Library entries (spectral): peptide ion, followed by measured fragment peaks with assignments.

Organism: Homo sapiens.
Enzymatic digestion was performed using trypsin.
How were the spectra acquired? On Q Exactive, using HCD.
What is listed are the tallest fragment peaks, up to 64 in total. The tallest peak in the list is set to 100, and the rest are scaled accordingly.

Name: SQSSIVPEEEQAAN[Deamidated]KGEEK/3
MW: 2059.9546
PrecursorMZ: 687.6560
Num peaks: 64
110.0711 26
120.0803 16
129.1018 70 y1-H2O
130.0862 18 y1-NH3
147.1123 26 y1
164.0340 6
173.1283 10 int. SI-CO
175.1190 15
181.0605 29
186.1232 6 int. KG
188.1033 7 a2
198.0865 8 b2-H2O
199.0711 17 b2-NH3
199.1059 16 int. PE-CO
201.1233 6 int. SI
204.1337 20
216.0975 89 b2
222.1486 6
225.8420 14
226.1187 7
227.1015 19 int. PE
240.1328 6
241.0816 6
242.1504 7
258.1453 13 y2-H2O
268.0922 7
270.1442 28 int. SSI-H2O
276.1562 9 y2
288.1545 13 int. SSI
303.1285 13 b3
317.2170 7
354.1409 12
356.1442 11 int. PEE
372.1506 10 b4-H2O
462.2184 7 y4
467.2267 6
499.2615 6
590.3141 15 y5
630.8354 6
655.3612 33
655.6759 6
659.3442 8
669.3317 6
676.3087 8
677.8685 9
678.8562 7
680.3516 7
681.6604 24 precursor-H2O^3+
681.9852 41 precursor-NH3^3+
705.3476 6 y6
729.8376 8
730.3289 54 y13^2+
754.3728 11
776.3847 6 y7
779.8634 35 y14^2+
792.0710 9
819.3813 11
836.4069 12 y15^2+
847.4181 10 y8
879.9216 20 y16^2+
922.9448 11
923.4385 100 y17^2+
1133.4949 6
1459.6467 25 y13
Estimated confidence: 99%

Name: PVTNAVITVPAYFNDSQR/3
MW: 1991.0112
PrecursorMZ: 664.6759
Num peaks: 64
110.0716 9
120.0807 31 imm(F)
121.9456 5
129.1021 5
136.0757 37 imm(Y)
141.1019 29 int. PA-CO
147.1133 4
158.0925 4 y1-NH3
169.0970 35 int. PA
169.1332 15 a2
173.1278 15 int. VT-CO
175.1190 15 y1
187.1447 4 int. IT-CO
197.1285 22 b2
201.1233 10 int. VT
215.1389 4 int. IT
216.0974 12 int. TN
225.8344 30
253.1297 5
280.1654 5 b3-H2O
283.1436 5
285.1554 5 int. NAV
286.1520 6 y2-NH3
287.1352 10 int. TNA
296.1975 4
298.1748 9 b3
332.1591 11 int. PAY
341.1825 4
348.2108 4
386.2026 8 int. VTNA
389.7258 34
390.2150 29 y3
398.7307 16
412.2170 11 b4
439.2603 34
455.2614 7 a5
466.2277 7 b5-NH3
483.2561 41 b5
496.7974 4
505.2387 8 y4
540.7416 4 y9-NH3^2+
549.2534 99 y9^2+
554.3331 5 a6
564.3105 4 b6-H2O
565.3003 6 b6-NH3
582.3248 36 b6
598.7917 4 y10^2+
619.2772 22 y5
666.3460 39
678.3827 5 b7-NH3
695.4092 13 b7
712.8635 5
764.4257 5
766.3450 33 y6
778.4453 33 b8-H2O
796.4577 13 b8
877.5115 21 b9-H2O
895.5239 8 b9
899.5897 5
929.4094 33 y7
950.4811 4
1000.4417 20 y8
1080.4789 6 y9-NH3
1097.4999 100 y9
Estimated confidence: 99%

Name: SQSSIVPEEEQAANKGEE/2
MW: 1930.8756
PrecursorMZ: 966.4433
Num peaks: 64
129.0656 5
129.1020 26
147.8431 5
181.0604 13
198.0868 9 b2-H2O
199.0714 10 b2-NH3
199.1081 7 int. PE-CO
201.1232 7 int. SI
216.0974 64 b2
226.1181 11
227.1017 14 int. PE
240.0973 7
241.0801 6
270.1445 18 int. SSI-H2O
271.1426 5
285.1191 10 b3-H2O
288.1546 6 int. SSI
303.1297 13 b3
337.1107 6
354.1379 17
355.1227 6
356.1456 15 int. PEE
372.1501 24 b4-H2O
387.2211 6 int. SSIV
390.1622 8 b4
462.2193 9 y4
467.2285 11
468.2159 5
475.2504 7 a5
485.2448 22
486.2276 6
503.2448 15 b5
566.2925 6
576.2599 9 y5
584.3019 18 b6-H2O
602.3139 29 b6
613.2432 7 int. PEEEQ
647.2974 8 y6
684.2811 8 int. PEEEQA
718.3355 7 y7
755.3191 7
892.9173 7 b17^2+
950.6076 6
950.8583 5
955.3633 6
957.4249 7
957.9289 10 precursor-NH3^2+
962.1279 8
962.3884 12
962.6431 12
968.1664 7
968.4524 16
997.4592 6
1063.7585 8
1064.0880 6
1064.4188 5
1139.7921 5
1173.1334 5
1173.4769 7
1173.8104 6
1183.5171 5
1313.5425 7 y12-NH3
1330.5726 100 y12
1429.6470 21 y13
Estimated confidence: 99%

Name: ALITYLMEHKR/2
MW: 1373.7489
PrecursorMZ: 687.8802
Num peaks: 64
110.0711 40 imm(H)
120.0806 17
122.0810 13
129.1021 10
130.0649 16
132.0804 7
136.0755 19 imm(Y)
157.1333 27 a2
158.0921 4 y1-NH3
159.0914 56
175.1186 27 y1
185.1282 19 b2
185.1629 6
187.1443 4
197.1283 3
212.1397 3
213.1593 4
215.1385 5
225.8345 4
237.1229 8
255.1447 4
265.1182 5
266.1603 5
267.1073 3
272.1740 6
298.2121 4 b3
303.2140 4 y2
352.1966 7
360.1901 3
369.2237 21
423.2464 3 y3-NH3
440.2731 8 y3
484.2817 3
506.2809 6
539.2770 4 y8^2+
569.3184 6 y4
595.8198 5 y9^2+
634.7878 9
653.3509 6
680.0829 4
680.3307 8
680.5718 5
684.5888 88
684.8337 100
685.0768 37
685.3154 6
689.5754 18
700.3552 13 y5
727.8284 5
766.4315 3
784.3687 4
813.4387 16 y6
853.4686 10
878.0906 9
878.4199 10
884.0952 14
884.4255 15
884.7559 5
949.9561 3
976.4987 15 y7
982.5090 9
1077.5502 24 y8
1168.5868 12
1190.6276 7 y9
Estimated confidence: 99%

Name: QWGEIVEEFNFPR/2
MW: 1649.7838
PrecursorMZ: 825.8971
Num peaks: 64
110.0710 13
115.0862 6
120.0806 27 imm(F)
129.0658 6
129.1019 12
130.0502 6
130.0648 43
132.0805 8
136.0755 16
140.0816 6
155.0810 8
156.0759 10
158.0927 6 y1-NH3
159.0912 26 imm(W)
169.1335 7
170.0443 12
175.1186 22 y1
187.0707 62 int. GE
197.1276 10
201.1232 6 int. VE-CO
225.1006 9
226.1544 29
228.1344 5
229.1169 9 int. VE
254.1487 7
255.1447 27 y2-NH3
262.1190 7 int. FN
268.1653 8
269.1393 36
270.1214 34
272.1713 39 y2
287.1497 33 a2
297.1334 20 b2-H2O
298.1160 19 b2-NH3
300.1552 10 int. GEI
315.1447 17 b2
354.1559 7 b3-H2O
355.1397 11 b3-NH3
358.1638 8
373.1493 10 int. WGE
381.2492 6
402.2108 6 y3-NH3
419.2398 13 y3
455.1994 6
456.1860 6
483.1956 17 b4-H2O
484.1827 35 b4-NH3
501.2079 9 b4
533.2819 12 y4
569.2694 8
596.2819 6 b5-H2O
597.2672 22 b5-NH3
614.2927 8 b5
680.3497 27 y5
696.3359 14 b6-NH3
809.3926 34 y6
816.8924 100 precursor-H2O^2+
938.4341 67 y7
1037.5022 77 y8
1150.5869 34 y9
1159.5359 11
1279.6276 7 y10
1336.6504 55 y11
1427.6500 6
Estimated confidence: 99%